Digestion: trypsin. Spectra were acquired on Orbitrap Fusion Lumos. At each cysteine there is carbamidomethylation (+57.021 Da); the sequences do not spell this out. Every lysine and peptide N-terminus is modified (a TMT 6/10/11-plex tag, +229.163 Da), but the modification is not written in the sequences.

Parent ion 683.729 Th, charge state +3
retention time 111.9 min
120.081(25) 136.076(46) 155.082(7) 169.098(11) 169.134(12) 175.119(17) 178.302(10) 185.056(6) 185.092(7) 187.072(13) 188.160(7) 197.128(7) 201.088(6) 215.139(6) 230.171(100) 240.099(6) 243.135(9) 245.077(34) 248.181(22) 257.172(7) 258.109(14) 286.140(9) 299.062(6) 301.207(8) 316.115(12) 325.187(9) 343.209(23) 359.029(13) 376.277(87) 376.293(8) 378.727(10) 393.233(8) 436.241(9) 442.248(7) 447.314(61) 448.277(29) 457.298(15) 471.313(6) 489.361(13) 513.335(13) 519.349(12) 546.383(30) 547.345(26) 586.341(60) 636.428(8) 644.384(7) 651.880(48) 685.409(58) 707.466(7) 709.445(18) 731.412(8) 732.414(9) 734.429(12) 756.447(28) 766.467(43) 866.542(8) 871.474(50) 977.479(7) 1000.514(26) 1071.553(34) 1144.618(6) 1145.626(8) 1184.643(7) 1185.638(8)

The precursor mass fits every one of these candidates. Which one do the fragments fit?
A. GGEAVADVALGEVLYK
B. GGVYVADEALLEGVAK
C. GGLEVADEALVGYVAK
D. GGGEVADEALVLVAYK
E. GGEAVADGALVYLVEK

GGLEVADEALVGYVAK, choice C. How many b and y ions match? 1 for A, 3 for B, 14 for C, 2 for D and 1 for E.

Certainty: 99%
Annotated peaks: immonium Y 136.08, internal-AD 187.07, internal-EA 201.09, internal-LE-CO 215.14, cleaved tag 230.17, internal-LE 243.14, internal-DE 245.08, internal-VAD 286.14, internal-ADE 316.12, y(1) 376.28, y(2) 447.31, b(3) 457.30, y(3) 546.38, b(4) 586.34, b(5) 685.41, y(4) 709.45, y(12)++ 732.41, b(6) 756.45, y(5) 766.47, b(7) 871.47, b(8) 1000.51, b(9) 1071.55, b(10) 1184.64, b(10) isotope 1185.64